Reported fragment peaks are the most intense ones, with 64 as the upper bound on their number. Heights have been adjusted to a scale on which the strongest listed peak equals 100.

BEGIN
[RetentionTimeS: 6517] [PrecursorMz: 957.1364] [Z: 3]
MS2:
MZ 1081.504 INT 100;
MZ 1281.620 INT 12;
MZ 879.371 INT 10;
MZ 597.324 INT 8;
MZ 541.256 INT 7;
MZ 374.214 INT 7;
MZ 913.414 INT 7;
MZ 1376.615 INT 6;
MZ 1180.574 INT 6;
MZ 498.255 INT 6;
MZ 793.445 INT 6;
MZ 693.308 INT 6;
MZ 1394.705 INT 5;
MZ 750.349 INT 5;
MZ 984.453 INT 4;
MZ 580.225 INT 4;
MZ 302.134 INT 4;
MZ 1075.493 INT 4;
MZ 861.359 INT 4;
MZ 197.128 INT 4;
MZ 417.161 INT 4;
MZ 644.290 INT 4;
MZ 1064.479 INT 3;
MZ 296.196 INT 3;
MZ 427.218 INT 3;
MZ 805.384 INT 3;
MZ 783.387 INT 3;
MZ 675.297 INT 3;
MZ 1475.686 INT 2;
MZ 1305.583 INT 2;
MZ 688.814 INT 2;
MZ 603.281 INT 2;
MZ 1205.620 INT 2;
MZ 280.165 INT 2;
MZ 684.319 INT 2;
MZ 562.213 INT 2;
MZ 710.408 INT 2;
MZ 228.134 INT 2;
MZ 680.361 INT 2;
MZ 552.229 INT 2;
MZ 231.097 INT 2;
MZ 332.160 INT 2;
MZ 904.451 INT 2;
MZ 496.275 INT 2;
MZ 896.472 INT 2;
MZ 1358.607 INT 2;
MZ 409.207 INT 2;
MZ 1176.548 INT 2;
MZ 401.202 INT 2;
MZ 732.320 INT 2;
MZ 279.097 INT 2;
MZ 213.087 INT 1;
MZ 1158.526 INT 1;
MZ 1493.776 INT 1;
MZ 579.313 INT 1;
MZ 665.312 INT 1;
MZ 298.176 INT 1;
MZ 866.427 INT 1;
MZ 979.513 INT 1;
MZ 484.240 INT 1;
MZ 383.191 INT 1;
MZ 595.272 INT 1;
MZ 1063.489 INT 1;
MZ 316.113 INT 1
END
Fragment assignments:
| m/z | ion |
|---|---|
| 197.128 | int(PV) |
| 213.087 | int(TE-H2O) |
| 231.097 | int(TE) |
| 279.097 | int(DY) |
| 280.165 | int(PVT-H2O) |
| 298.176 | int(PVT) |
| 302.134 | b_3 |
| 316.113 | int(AED) |
| 332.160 | int(PAY) |
| 374.214 | y_3 |
| 383.191 | int(GEPV) |
| 401.202 | int(VTEA) |
| 417.161 | b_4 |
| 427.218 | int(EPVT) |
| 498.255 | int(PVTEA) |
| 541.256 | y_9 2+ |
| 552.229 | a_5 |
| 562.213 | b_5-H2O |
| 580.225 | b_5 |
| 597.324 | int(PVTEAV) |
| 603.281 | y_5 |
| 665.312 | a_6 |
| 675.297 | b_6-H2O |
| 693.308 | b_6 |
| 732.320 | b_7-H2O |
| 750.349 | y_6 |
| 861.359 | b_8-H2O |
| 879.371 | b_8 |
| 913.414 | y_7 |
| 984.453 | y_8 |
| 1063.489 | y_9-H2O |
| 1064.479 | y_9-NH3 |
| 1075.493 | b_10 |
| 1081.504 | y_9 |
| 1158.526 | b_11-H2O |
| 1176.548 | b_11 |
| 1180.574 | y_10 |
| 1281.620 | y_11 |
| 1305.583 | b_12 |
| 1358.607 | b_13-H2O |
| 1376.615 | b_13 |
| 1394.705 | y_12 |
| 1475.686 | b_14 |
| 1493.776 | y_13 |
Best match: TAEDYLGEPVTEAVITVPAYFNDAQR (98%)
Modifications: none; Mass error: +2.0 ppm; Matched intensity: 85%; Cleavages seen: 18 of 25; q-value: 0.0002; Neutral mass: 2868.387 Da; Stretches of unproven order: T1-E3, G7-E8, P9-V10, N22-D23, A24-R26

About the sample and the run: The sample was digested using trypsin. Measured on Q Exactive HF (HCD).